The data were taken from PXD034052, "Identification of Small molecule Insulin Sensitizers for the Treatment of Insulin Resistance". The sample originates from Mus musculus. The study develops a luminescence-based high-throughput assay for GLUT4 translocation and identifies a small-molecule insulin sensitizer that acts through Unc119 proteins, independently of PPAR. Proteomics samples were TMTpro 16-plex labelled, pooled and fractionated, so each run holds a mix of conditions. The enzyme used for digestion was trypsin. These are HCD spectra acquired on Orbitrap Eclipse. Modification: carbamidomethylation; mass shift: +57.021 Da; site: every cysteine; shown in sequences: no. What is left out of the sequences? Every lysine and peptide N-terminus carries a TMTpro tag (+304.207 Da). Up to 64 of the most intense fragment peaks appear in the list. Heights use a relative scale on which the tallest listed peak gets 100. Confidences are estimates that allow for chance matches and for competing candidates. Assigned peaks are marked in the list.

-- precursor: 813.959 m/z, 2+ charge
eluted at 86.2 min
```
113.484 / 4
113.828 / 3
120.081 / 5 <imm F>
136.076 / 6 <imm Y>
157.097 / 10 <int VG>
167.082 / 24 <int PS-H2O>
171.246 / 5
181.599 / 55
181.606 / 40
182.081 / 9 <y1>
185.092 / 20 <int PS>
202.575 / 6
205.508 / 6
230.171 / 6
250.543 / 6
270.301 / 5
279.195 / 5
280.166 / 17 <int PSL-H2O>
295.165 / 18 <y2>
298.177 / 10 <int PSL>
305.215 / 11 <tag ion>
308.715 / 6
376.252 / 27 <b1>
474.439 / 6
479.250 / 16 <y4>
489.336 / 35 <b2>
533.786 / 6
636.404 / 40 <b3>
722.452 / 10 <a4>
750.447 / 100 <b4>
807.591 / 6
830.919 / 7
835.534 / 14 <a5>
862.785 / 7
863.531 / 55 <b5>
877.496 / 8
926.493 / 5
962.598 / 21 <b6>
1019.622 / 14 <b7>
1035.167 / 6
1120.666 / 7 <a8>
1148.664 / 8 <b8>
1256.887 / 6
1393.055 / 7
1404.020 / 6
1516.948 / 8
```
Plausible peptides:
1. ALFNLVGEPSLY (almost certain)
Mods: only the fixed ones | Molecular formula: C71[13C]7H120N14[15N]2O21 | Explained intensity: 68% | Cleavages seen: 10 of 11 | Measured neutral mass: 1625.903 Da | Residues the ladder does not order: P9-S10